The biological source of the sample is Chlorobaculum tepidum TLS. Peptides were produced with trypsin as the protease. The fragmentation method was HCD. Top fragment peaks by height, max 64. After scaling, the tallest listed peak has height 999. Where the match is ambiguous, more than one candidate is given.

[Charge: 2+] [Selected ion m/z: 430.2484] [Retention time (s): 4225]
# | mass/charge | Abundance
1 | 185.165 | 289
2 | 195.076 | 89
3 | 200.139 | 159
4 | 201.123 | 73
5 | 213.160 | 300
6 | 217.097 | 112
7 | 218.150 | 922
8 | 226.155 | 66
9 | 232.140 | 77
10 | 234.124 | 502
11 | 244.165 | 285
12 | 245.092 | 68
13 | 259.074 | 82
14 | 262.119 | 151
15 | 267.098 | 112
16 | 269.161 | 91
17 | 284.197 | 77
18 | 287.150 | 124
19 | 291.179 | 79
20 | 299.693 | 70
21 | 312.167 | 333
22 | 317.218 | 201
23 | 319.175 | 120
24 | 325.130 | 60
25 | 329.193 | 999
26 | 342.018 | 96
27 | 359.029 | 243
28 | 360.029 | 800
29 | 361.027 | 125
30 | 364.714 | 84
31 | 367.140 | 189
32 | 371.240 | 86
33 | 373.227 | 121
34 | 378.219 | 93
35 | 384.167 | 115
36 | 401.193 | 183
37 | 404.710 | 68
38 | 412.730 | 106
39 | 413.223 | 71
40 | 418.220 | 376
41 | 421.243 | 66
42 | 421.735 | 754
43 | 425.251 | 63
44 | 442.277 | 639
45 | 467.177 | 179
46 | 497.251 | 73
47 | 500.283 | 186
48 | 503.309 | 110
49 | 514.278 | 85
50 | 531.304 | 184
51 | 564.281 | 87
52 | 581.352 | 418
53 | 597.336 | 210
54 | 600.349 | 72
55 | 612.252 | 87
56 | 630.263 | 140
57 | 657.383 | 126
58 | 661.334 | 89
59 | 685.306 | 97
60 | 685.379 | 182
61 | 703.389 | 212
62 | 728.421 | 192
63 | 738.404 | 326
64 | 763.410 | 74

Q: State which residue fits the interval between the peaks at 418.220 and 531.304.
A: The peaks are 113.084 apart, matching leucine or isoleucine (L/I) with residue mass 113.084.

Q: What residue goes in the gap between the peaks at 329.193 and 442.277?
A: The interval measures 113.084 and matches leucine or isoleucine (L/I), residue mass 113.084.

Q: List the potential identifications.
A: NFRIPGR
ID confidence: confident
Competing matches: none

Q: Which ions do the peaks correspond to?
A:
- y3+, 329.193
- precursor-NH3++, 421.735
- y4+, 442.277
- a2+, 234.124
- y5-NH3+, 581.352
- b3+, 418.220
- y3-NH3+, 312.167
- y6-NH3+, 728.421
- b4+, 531.304
- b3-NH3+, 401.193
- b6+, 685.379
- b2+, 262.119
- a6+, 657.383
- y6++, 373.227
- a4+, 503.309
- b4-NH3+, 514.278
- y6-NH3++, 364.714
- y5-NH3++, 291.179
- y2+, 232.140
- y5++, 299.693
- b2-NH3+, 245.092
- precursor-H2O++, 421.243
- y4-NH3+, 425.251